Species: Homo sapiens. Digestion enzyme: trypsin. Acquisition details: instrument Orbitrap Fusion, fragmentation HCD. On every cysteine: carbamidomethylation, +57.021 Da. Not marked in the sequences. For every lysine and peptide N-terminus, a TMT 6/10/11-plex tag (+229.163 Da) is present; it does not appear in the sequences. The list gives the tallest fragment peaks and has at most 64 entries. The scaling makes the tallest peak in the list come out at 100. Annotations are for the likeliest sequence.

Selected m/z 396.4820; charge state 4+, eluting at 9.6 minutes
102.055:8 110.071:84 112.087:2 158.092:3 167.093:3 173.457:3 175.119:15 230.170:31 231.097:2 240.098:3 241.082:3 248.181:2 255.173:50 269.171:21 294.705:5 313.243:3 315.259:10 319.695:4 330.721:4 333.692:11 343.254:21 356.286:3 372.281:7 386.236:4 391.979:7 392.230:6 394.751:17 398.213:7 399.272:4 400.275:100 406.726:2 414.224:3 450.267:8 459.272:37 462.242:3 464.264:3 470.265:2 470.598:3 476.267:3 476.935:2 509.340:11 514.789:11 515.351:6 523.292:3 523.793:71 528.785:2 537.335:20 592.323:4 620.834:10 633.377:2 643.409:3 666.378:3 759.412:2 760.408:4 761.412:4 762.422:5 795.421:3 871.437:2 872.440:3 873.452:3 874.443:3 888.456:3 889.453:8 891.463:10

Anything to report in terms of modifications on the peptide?
None.

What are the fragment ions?
y1 175.119, y3++ 330.721, y4++ 394.751, y5++ 459.272, y6++ 523.793, y7++ 592.323, y8++ 620.834, y8+++ 414.224, b1 343.254, b2 400.275, b3 537.335, b3++ 269.171, b4 666.378, b4++ 333.692, b5 795.421, b5++ 398.213, b6++ 462.242, b8+++ 470.265, y1-NH3 158.092, y2-NH3 515.351, y3-NH3 643.409, y4-NH3++ 386.236, y5-H2O++ 450.267, y6-H2O++ 514.789, a1 315.259, a2 372.281, a3 509.340, prec-H2O++++ 391.979, prec-NH3++++ 392.230, Imm-E 102.055, Imm-H 110.071, Imm-R-NH3 112.087, whole tag 230.170, b8+++ M+1 470.598

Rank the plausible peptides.
LGHEEQQKR - high, 99%